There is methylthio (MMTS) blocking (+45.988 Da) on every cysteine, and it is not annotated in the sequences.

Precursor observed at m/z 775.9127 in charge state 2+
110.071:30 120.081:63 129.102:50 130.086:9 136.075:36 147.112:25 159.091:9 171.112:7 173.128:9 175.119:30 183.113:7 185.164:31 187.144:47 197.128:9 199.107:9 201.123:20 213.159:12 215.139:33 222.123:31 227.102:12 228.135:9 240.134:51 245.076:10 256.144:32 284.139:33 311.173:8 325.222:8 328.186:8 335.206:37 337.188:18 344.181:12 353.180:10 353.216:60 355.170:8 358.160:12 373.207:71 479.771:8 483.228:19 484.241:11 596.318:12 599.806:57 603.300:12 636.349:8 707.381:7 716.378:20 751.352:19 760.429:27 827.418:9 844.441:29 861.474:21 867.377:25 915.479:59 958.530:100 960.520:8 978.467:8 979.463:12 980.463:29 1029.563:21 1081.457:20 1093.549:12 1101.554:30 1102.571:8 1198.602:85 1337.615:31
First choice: (pyro)-QKLPWAQLTEPEK
ID confidence: secure, 99%
Mods: cyclisation to pyroglutamate on the N-terminus | Intensity explained: 45% | Cleavages seen: 9 of 12 | Protein's organism: Saccharomyces cerevisiae | Observed mass: 1549.811 Da | Order taken from the database: Q1-K2, T9-E10, P11-E12
Peak identities:
y1-H2O: 129.102
y1-NH3: 130.086
y1: 147.112
immonium W: 159.091
b2-H2O: 222.123
b2: 240.134
a3: 325.222
b3-H2O: 335.206
int(LTE): 344.181
b3: 353.216
y3: 373.207
y4-H2O: 484.241
int(PWAQL): 596.318
y10^2: 599.806
y5: 603.300
b5: 636.349
b6: 707.381
y6: 716.378
y7-NH3: 827.418
y7: 844.441
y8: 915.479
y9: 1101.554
y10: 1198.602

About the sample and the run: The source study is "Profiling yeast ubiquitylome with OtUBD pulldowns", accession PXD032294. The sample was sourced from Saccharomyces cerevisiae. Recorded for this sample: material: whole cell lysate, affinity pulldown eluate; medium: YPD; time: mid-exponential phase. enzyme=trypsin. Instrument: Q Exactive.